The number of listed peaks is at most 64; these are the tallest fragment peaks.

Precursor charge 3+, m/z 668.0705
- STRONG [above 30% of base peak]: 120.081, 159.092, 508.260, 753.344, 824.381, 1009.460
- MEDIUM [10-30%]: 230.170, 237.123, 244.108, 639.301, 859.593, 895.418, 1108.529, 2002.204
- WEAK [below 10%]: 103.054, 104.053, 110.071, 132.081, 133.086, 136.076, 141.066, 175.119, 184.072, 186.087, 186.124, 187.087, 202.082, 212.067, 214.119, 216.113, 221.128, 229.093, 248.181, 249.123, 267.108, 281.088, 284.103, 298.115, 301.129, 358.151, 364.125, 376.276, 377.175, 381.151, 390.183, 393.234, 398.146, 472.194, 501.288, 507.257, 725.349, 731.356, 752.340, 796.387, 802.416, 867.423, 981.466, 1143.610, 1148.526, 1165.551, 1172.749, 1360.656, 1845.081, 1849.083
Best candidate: (+229.16)-GVDEATIIDILTK(+229.16)R
Confidence: 90%
Modified residues: a TMT 6/10/11-plex tag on the N-terminus and a TMT 6/10/11-plex tag on K13
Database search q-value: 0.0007
Taxon: Homo sapiens
Observed mass: 2001.190 Da
Residues the ladder does not order: G1-D3, E4-T6, I7-D9, I10-K13
Ions assigned:
175.119 → y(1)
859.593 → y(5)
501.288 → b(3)
802.416 → b(6)
1143.610 → b(9)
2002.204 → p
230.170 → tag ion

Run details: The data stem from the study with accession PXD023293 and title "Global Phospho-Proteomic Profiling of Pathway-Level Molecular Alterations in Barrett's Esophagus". Source organism: Homo sapiens. Digested with trypsin. What were the spectra measured on? Q Exactive HF-X. Fragment m/z values are singly charged equivalents where a charge could be assigned, and as recorded otherwise.